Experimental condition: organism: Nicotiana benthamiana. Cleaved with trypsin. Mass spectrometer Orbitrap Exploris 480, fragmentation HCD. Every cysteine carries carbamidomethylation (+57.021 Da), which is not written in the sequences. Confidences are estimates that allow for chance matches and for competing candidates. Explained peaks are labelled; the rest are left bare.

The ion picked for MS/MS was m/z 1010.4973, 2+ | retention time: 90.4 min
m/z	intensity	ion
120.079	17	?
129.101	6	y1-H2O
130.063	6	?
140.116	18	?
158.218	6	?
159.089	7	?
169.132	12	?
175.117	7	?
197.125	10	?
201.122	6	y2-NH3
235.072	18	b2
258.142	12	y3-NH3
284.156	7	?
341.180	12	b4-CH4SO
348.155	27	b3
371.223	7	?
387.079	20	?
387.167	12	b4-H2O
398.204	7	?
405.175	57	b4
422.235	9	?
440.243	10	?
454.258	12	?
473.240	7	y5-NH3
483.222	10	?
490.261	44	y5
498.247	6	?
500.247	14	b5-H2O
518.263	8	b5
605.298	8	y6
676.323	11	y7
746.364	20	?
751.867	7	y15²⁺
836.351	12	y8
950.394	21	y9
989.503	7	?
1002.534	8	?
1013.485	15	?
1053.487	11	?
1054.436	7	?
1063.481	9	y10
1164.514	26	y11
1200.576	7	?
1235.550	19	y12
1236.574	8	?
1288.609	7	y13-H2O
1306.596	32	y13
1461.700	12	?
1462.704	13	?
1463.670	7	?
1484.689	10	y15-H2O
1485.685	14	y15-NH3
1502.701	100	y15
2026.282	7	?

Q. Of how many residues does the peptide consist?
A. Residue count: 20.

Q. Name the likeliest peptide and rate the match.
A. M(+15.99)SLGLPVAATINCADNTGAK (confidence 0.99)

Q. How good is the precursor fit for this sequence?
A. The theoretical m/z is 1010.4955, which gives an error of +1.7 ppm.

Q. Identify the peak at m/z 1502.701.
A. m/z 1502.701 = y15; the last 15 residues (PVAATINCADNTGAK), charge 1+.